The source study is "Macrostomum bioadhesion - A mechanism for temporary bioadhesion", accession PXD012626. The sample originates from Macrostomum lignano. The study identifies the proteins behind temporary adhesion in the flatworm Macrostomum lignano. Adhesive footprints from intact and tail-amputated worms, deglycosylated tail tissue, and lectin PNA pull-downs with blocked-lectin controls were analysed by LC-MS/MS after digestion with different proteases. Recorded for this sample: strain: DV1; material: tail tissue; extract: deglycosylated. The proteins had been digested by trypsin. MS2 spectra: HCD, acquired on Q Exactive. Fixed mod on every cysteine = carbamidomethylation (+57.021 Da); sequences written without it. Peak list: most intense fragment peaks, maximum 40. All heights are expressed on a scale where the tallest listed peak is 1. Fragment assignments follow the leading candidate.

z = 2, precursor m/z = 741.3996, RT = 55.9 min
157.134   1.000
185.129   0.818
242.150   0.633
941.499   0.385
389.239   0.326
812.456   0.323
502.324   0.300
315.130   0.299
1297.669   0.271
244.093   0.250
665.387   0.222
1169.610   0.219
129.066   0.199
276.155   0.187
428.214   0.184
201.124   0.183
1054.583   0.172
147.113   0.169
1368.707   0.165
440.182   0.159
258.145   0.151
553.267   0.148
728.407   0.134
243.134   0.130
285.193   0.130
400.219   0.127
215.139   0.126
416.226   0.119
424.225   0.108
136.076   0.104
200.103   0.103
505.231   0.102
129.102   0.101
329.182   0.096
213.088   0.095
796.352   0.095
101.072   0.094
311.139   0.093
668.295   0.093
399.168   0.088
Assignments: 147.11 -> y1 +K, 276.16 -> y2 +E, 389.24 -> y3 +L, 502.32 -> y4 +L, 665.39 -> y5 +Y, 812.46 -> y6 +F, 941.50 -> y7 +E, 1054.58 -> y8 +I, 1169.61 -> y9 +D, 1297.67 -> y11 +GA, 1368.71 -> y12 +A, 185.13 -> b2 +IA, 242.15 -> b3 +G, 428.21 -> b5 +AD, 129.10 -> y1-H2O, 258.15 -> y2-H2O, 157.13 -> a2, 400.22 -> a5, 101.07 -> int. AG-CO, 129.07 -> int. AG, 200.10 -> int. AGA, 215.14 -> int. IE-CO, 243.13 -> int. IE, 244.09 -> int. GAD, 311.14 -> int. FY, 315.13 -> int. AGAD, 424.23 -> int. FYL, 440.18 -> int. EFY, 505.23 -> int. DIEF, 553.27 -> int. IEFY, 136.08 -> immonium Y
Top candidate: IAGADIEFYLLEK (confident, 99%)
Modified residues: none
Monoisotopic mass: 1480.7813 Da
Precursor error: +2.2 ppm
Matched intensity: 88%
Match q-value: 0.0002
Stretches of unproven order: none